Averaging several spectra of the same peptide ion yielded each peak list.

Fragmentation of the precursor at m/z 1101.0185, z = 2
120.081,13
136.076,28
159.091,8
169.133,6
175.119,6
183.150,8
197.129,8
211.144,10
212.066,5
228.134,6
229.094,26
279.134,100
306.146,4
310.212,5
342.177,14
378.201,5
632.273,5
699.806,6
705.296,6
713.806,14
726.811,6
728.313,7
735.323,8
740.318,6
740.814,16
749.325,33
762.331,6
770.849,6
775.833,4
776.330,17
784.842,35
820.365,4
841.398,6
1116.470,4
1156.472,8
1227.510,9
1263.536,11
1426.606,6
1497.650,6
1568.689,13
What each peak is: {"120.081": "imm(F)", "136.076": "imm(Y)", "169.133": "internal-VP-CO", "197.129": "internal-VP", "212.066": "b2-NH3", "228.134": "internal-NI", "229.094": "b2", "279.134": "y2", "306.146": "internal-YAA", "342.177": "b3", "378.201": "y3", "632.273": "b12(2+)", "705.296": "b13-NH3(2+)", "713.806": "b13(2+)", "740.318": "b14-H2O(2+)", "740.814": "b14-NH3(2+)", "749.325": "b14(2+)", "775.833": "b15-H2O(2+)", "776.330": "b15-NH3(2+)", "784.842": "b15(2+)", "1116.470": "b11", "1263.536": "b12", "1426.606": "b13", "1497.650": "b14", "1568.689": "b15"}
Proposed sequence: NNIGFSDHSSGFYAAIAAVPY
Assignment confidence: high
Mods: none
Order taken from the database: G4-G11, I16-A18, P20-Y21

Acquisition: Species of origin: Escherichia coli. Frag. method: HCD.